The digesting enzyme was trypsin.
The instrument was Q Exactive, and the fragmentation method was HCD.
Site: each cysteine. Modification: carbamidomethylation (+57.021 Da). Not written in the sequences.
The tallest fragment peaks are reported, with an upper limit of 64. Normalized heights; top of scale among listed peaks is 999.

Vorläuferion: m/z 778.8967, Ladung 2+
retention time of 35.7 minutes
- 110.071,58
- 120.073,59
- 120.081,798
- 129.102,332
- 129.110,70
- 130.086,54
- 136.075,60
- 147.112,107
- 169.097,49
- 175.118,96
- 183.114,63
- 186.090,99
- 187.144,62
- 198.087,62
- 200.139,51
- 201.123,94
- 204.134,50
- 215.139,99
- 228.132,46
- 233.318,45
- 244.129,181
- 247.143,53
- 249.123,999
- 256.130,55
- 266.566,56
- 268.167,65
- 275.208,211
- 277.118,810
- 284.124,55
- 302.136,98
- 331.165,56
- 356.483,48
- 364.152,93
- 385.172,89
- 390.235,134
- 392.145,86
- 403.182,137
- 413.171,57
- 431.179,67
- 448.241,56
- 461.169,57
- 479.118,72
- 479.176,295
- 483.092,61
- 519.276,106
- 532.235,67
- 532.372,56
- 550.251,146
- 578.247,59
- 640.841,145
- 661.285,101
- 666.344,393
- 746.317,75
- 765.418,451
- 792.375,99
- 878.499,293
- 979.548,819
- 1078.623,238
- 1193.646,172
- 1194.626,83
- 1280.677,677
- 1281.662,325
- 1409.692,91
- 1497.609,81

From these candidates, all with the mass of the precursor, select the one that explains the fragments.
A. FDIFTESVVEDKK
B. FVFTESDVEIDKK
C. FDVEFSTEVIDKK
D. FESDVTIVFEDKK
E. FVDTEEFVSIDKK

Best fit: D
Ion types: b and y; matched: 5 for A, 5 for B, 4 for C, 18 for D and 5 for E.

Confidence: near certain, 99%
What each peak is:
249.12 a2
979.55 y8
277.12 b2
120.08 imm F
1280.68 y11
765.42 y6
666.34 y5
129.10 y1-H2O
479.18 b4
878.50 y7
1078.62 y9
275.21 y2
244.13 internal DK
1193.65 y10
550.25 a5
640.84 y11(2+)
403.18 internal SDVT
390.24 y3
147.11 y1
519.28 y4
661.29 b6-H2O
215.14 internal TI
792.38 b7
302.14 internal SDV
201.12 internal VT
364.15 b3
1409.69 y12
392.15 internal FED
431.18 internal ESDV
183.11 internal VT-H2O
187.14 internal TI-CO
578.25 b5
461.17 b4-H2O
284.12 internal SDV-H2O
130.09 y1-NH3
247.14 internal VF